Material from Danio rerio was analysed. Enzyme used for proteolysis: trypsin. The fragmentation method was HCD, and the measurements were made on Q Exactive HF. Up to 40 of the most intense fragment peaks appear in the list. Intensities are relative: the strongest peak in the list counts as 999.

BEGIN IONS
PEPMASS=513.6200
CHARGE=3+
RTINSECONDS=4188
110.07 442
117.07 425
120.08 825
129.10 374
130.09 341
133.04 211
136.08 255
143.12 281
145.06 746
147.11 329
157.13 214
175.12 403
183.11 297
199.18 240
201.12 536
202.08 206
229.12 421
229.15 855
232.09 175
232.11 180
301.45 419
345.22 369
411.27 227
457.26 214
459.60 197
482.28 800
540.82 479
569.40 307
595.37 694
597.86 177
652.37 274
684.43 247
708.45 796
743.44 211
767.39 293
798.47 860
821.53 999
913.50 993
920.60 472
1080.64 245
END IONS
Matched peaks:
- y7, 821.53
- y4, 482.28
- y6, 708.45
- b2, 145.06
- y5, 595.37
- y9++, 540.82
- y8, 920.60
- immonium H, 110.07
- a2, 117.07
- y1, 175.12
- y3, 345.22
- y9, 1080.64
- y7++, 411.27
- immonium C(cam), 133.04
- internal GSG, 202.08
- b3, 232.09
Call: SGSGGLC[Carbamidomethyl]VLLLHGIR
Assignment confidence: confident, 99%
PTMs: carbamidomethylation on C7 | Calculated mass: 1537.8399 Da | Bonds covered: 10 of 14 | Protein: Putative protein-lysine deacylase ABHD14B (abhd14b, Q7T387) | Species: Danio rerio | Peptide ends: one end was not made by the enzyme | Residues whose order the peaks leave open: S1-G2, G4-L6, G13-I14